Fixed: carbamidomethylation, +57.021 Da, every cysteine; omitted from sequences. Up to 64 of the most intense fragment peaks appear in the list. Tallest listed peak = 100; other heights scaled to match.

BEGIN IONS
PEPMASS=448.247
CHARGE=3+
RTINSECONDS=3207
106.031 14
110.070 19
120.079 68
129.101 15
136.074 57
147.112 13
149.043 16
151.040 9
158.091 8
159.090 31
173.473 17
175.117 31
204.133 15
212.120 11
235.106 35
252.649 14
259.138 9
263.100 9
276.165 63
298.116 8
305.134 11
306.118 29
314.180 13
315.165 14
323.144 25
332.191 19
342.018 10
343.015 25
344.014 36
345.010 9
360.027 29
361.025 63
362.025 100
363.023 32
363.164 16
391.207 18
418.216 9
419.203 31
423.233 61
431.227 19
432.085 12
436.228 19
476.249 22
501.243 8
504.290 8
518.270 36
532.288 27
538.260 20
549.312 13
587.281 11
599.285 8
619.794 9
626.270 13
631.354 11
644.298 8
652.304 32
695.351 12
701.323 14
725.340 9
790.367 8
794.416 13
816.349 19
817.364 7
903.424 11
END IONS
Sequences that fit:
  QGHIIYIWQGK - 99%
Modified residues: none | Calculated mass: 1341.7194 Da | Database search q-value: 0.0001 | Precursor neutral mass: 1341.719 Da | Order taken from the database: Q1-H3
Annotation: 110.070 (imm(H)), 129.101 (y1-H2O), 136.074 (imm(Y)), 147.112 (y1), 158.091 (a2), 159.090 (imm(W)), 204.133 (y2), 305.134 (b3-H2O), 306.118 (b3-NH3), 314.180 (y3-H2O), 315.165 (y3-NH3), 323.144 (b3), 332.191 (y3), 418.216 (b4-H2O), 419.203 (b4-NH3), 436.228 (b4), 501.243 (y4-NH3), 518.270 (y4), 532.288 (b5-NH3), 549.312 (b5), 631.354 (y5), 695.351 (b6-NH3), 794.416 (y6)

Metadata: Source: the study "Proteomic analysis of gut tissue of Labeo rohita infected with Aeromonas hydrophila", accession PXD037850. Material from Labeo rohita was analysed. Recorded for this sample: material: intestine tissue; treatment: vehicle (PBS injection); time: 48 hours post infection. The proteins were cleaved with trypsin. Note that the data were acquired on Orbitrap Fusion with HCD fragmentation.